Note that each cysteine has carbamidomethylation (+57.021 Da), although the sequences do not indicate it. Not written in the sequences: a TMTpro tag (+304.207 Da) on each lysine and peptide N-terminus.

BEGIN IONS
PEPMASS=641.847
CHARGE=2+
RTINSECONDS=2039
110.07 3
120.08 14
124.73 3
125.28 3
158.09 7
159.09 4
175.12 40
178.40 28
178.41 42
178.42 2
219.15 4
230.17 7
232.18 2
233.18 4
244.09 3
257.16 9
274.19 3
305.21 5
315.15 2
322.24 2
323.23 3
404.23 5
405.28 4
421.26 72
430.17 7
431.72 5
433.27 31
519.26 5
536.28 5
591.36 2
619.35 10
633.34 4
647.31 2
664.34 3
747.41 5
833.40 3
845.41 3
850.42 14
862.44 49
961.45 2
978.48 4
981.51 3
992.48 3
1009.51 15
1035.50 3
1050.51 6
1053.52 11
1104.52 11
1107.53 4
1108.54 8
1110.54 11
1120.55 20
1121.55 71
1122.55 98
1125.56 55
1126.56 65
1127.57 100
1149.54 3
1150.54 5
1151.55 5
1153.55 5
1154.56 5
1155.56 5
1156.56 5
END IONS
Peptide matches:
#1 QWQDFVR	confident, 99%
Chemical formula: C53[13C]7H88N14[15N]2O15; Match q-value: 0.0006; Protein: Nucleoredoxin (NXN, Q6DKJ4); Protein positions: 99-105
Peaks accounted for: {"y1": 175.12, "y2": 274.19, "y3": 421.26, "y4": 536.28, "y5": 664.34, "y6": 850.42, "b1": 433.27, "b2": 619.35, "b3": 747.41, "b4": 862.44, "b5": 1009.51, "y1-NH3": 158.09, "y2-NH3": 257.16, "y3-NH3": 404.23, "y4-NH3": 519.26, "y5-NH3": 647.31, "y6-NH3": 833.40, "b4-NH3": 845.41, "b5-NH3": 992.48, "a1": 405.28, "a2": 591.36, "a5": 981.51, "parent-NH3^2+": 633.34, "int(WQD)": 430.17, "immonium F": 120.08, "immonium W": 159.09, "intact tag": 305.21}

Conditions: The sample derives from Homo sapiens. The study asks whether O-acetyl-ADP-ribose, a byproduct of sirtuin deacetylation, and related metabolites bind proteins. HCT116 cell lysates were treated with water or each metabolite, heated over a temperature gradient, and the soluble proteome was quantified in one TMTpro multiplex using a proteome integral solubility (PISA) assay. The runs are basic reversed-phase fractions of that single multiplex. Conditions of this sample: strain: HCT116; material: cell lysate; extract: soluble fraction after 48-58 °C heat gradient; multiplexed treatments: water control, O-acetyl-ADP-ribose, ADP-ribose, nicotinamide, NAD, AMP (1 mM each). Proteins were proteolysed with trypsin. Acquired on Orbitrap Fusion Lumos with HCD.